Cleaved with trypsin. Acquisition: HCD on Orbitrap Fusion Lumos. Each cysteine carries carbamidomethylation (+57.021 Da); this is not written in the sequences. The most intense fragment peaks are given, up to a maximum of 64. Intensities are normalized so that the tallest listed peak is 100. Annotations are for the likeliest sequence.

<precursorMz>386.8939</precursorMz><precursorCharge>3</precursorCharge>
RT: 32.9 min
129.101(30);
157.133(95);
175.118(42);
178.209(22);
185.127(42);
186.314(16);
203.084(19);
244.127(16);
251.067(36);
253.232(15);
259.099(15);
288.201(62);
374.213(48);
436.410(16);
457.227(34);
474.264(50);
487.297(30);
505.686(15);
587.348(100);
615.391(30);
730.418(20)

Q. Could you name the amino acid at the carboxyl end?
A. R, that is, arginine.

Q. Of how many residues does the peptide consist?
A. 11 amino acid residues.

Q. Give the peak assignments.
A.
- 175.118: y1
- 374.213: y4
- 487.297: y5
- 615.391: y6
- 730.418: y7
- 185.127: b2
- 157.133: a2
- 203.084: internal AM
- 244.127: internal DK

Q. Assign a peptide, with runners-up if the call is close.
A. IAMLDKIAAGR (0.99)

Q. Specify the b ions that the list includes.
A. b2.

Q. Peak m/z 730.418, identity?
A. m/z 730.418 is assigned as y7, that is, the last 7 residues (DKIAAGR), charge 1+.